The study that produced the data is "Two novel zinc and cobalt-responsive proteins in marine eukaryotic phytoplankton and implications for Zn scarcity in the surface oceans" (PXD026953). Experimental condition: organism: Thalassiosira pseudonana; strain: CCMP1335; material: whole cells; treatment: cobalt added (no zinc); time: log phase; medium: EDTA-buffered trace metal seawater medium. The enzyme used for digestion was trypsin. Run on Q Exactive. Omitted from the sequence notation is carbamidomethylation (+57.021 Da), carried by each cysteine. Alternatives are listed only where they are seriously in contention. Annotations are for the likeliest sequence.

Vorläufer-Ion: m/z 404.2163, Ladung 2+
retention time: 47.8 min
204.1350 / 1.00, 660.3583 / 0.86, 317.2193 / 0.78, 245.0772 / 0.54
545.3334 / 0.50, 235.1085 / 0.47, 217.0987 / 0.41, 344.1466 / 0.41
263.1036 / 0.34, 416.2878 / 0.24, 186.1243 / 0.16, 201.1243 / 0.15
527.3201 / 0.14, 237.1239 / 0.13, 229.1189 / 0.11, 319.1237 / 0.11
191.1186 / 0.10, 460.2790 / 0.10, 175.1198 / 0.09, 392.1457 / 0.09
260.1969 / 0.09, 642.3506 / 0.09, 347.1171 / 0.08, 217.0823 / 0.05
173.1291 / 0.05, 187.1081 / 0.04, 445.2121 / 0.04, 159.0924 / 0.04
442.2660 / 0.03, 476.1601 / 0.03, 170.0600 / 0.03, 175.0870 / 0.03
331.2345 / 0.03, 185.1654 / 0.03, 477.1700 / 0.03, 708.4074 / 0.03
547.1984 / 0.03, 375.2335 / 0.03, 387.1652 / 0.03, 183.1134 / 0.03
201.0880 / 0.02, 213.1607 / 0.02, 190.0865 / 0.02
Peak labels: {"204.1350": "y2 +GK", "317.2193": "y3 +L", "416.2878": "y4 +V", "545.3334": "y5 +E", "660.3583": "y6 +D", "263.1036": "b2 +FD", "392.1457": "b3 +E", "186.1243": "y2-H2O", "187.1081": "y2-NH3", "527.3201": "y5-H2O", "642.3506": "y6-H2O", "235.1085": "a2", "185.1654": "internal VL-CO", "201.1243": "internal EV-CO", "213.1607": "internal VL", "217.0823": "internal DE-CO", "229.1189": "internal EV", "245.0772": "internal DE", "344.1466": "internal DEV"}
Peptide: FDEVLGK (near certain, 99%)
Modifications: none
Monoisotopic mass: 806.4174 Da
Precursor error: +0.8 ppm
Matched intensity: 79%
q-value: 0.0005
Observed mass: 806.418 Da
Residues whose order the peaks leave open: G6-K7